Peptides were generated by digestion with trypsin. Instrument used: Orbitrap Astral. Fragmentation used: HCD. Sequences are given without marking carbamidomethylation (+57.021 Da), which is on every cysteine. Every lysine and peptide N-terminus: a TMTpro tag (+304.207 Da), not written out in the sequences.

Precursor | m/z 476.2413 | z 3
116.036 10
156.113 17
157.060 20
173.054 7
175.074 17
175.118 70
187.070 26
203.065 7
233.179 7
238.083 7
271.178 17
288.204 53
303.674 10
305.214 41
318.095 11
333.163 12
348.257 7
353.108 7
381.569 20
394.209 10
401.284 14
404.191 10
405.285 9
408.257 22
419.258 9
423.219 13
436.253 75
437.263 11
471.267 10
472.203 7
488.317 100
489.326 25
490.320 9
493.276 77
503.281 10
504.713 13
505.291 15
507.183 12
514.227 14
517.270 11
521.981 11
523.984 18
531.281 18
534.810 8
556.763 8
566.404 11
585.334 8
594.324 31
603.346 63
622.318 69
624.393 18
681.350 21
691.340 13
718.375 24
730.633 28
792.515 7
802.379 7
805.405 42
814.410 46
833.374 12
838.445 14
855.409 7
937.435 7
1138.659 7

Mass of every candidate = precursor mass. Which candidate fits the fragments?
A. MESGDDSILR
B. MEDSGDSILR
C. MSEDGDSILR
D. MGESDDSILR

Result: D, MGESDDSILR.

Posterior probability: 0.99
Peak identities: 175.118 y1, 187.070 int GE, 203.065 int SD, 271.178 y2-NH3, 288.204 y2, 305.214 tag ion, 318.095 int SDD, 401.284 y3, 408.257 a1, 436.253 b1, 488.317 y4, 493.276 b2, 585.334 y5-H2O, 594.324 a3, 603.346 y5, 622.318 b3, 691.340 b4-H2O, 718.375 y6, 805.405 y7